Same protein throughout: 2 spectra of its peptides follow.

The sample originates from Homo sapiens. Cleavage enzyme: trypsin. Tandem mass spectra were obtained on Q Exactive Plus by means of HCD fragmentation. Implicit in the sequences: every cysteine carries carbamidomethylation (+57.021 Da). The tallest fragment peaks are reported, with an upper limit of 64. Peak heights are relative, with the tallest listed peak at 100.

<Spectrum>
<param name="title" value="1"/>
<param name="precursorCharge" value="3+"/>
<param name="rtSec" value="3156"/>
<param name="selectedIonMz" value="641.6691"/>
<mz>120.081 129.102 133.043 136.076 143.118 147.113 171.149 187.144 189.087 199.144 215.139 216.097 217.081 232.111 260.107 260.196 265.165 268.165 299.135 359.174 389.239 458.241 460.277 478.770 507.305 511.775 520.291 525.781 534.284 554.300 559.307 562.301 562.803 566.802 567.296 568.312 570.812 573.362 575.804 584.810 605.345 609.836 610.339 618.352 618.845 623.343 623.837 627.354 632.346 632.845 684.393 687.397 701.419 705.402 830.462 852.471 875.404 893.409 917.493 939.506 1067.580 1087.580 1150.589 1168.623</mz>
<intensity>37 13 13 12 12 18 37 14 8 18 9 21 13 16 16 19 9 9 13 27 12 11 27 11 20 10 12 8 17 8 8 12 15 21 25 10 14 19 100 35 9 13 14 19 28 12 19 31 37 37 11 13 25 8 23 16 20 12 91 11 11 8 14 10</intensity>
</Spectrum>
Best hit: VVCVYGGTGISEQIAELK
Conf.: 0.99
Close rivals: -
Ion assignments:
y8 917.493
a2 171.149
b3 359.174
y4 460.277
y6 701.419
y7 830.462
GGT internal 216.097
b9-H2O 875.404
y2 260.196
y5 573.362
b2 199.144
y1 147.113
y1-H2O 129.102
immonium C(cam) 133.043
y12 2+ 623.343
immonium Y 136.076
b9 893.409
y3 389.239
b4 458.241
y6-NH3 684.393

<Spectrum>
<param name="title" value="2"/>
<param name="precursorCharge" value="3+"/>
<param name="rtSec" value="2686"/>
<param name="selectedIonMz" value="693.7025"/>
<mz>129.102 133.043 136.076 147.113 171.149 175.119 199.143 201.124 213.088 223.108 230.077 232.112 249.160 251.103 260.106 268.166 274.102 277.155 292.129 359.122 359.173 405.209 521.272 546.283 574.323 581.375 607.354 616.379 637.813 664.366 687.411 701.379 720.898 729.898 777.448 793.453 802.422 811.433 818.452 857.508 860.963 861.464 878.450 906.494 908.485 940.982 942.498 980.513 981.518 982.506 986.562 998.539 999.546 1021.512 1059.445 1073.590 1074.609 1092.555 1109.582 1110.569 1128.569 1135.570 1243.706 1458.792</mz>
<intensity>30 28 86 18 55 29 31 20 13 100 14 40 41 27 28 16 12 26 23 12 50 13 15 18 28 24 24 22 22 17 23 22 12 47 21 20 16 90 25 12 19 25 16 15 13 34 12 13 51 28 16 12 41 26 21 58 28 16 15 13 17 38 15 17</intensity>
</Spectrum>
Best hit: VVCVYGGTGISEQIAELKR
Conf.: 0.99
Close rivals: -
Ion assignments:
y15 2+ 811.433
immonium Y 136.076
y9 1073.590
a2 171.149
y18-H2O 2+ 981.518
b3 359.173
y14 2+ 729.898
VC-CO internal 232.112
y17 2+ 940.982
b2 199.143
y1 175.119
immonium C(cam) 133.043
VC internal 260.106
y16 2+ M+1 861.464
y5 616.379
y13 2+ 701.379
IS internal 201.124
y16 2+ 860.963
y12-NH3 2+ 664.366
y14 1458.792
y15-H2O 2+ 802.422
y8 986.562
y11 1243.706
y7 857.508
y14-H2O 2+ 720.898

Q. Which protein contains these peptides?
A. Probable ATP-dependent RNA helicase DDX46 (DDX46, Q7L014).

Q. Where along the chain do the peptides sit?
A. VVCVYGGTGISEQIAELK (476-493), VVCVYGGTGISEQIAELKR (476-494).

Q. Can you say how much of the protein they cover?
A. 2% coverage, from 19 of 1031 residues.